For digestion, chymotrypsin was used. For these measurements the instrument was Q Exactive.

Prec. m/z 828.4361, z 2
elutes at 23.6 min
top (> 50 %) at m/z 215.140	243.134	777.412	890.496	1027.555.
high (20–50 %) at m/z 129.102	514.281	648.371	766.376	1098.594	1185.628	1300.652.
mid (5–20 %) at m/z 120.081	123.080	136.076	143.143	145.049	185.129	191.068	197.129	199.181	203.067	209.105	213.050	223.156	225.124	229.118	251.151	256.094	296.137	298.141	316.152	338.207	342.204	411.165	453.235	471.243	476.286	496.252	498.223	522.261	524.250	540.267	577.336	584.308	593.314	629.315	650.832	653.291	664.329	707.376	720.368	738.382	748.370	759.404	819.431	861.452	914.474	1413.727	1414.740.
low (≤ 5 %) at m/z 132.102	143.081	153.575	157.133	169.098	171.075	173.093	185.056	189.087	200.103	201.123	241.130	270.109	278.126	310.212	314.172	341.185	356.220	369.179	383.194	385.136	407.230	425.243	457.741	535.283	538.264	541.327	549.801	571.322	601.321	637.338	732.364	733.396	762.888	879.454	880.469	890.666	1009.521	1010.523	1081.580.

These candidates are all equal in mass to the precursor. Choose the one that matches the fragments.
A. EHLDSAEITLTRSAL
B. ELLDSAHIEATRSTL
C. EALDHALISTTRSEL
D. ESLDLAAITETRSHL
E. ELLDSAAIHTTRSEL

It's B: ELLDSAHIEATRSTL. Matching b and y ions: 3 for A, 24 for B, 3 for C, 10 for D and 16 for E.

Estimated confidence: very high, 99%
Ion assignments: {"y1": 132.102, "int(ST-H2O)": 171.075, "int(AT)": 173.093, "int(DS-H2O)": 185.056, "int(ST)": 189.087, "int(LD-CO)": 201.123, "int(DS)": 203.067, "int(AH)": 209.105, "a2": 215.140, "int(HI-CO)": 223.156, "b2-H2O": 225.124, "int(LD)": 229.118, "b2": 243.134, "int(HI)": 251.151, "int(SAH-H2O)": 278.126, "int(SAH)": 296.137, "int(LDS-H2O)": 298.141, "int(IEA)": 314.172, "int(LDS)": 316.152, "b3-H2O": 338.207, "int(LLD)": 342.204, "b3": 356.220, "int(DSAH)": 411.165, "b4-H2O": 453.235, "b4": 471.243, "y4": 476.286, "y9++": 514.281, "b10++": 540.267, "y10++": 549.801, "y5": 577.336, "y11-H2O++": 584.308, "y11++": 593.314, "a6": 601.321, "b6": 629.315, "y6": 648.371, "y12++": 650.832, "y13++": 707.376, "a7": 738.382, "b7-H2O": 748.370, "y7-H2O": 759.404, "b14++": 762.888, "b7": 766.376, "y7": 777.412, "parent-H2O++": 819.431, "b8-H2O": 861.452, "b8": 879.454, "y8": 890.496, "y9-NH3": 1010.523, "y9": 1027.555, "y10-NH3": 1081.580, "y10": 1098.594, "y11": 1185.628, "y12": 1300.652, "y13": 1413.727, "y13 13C": 1414.740}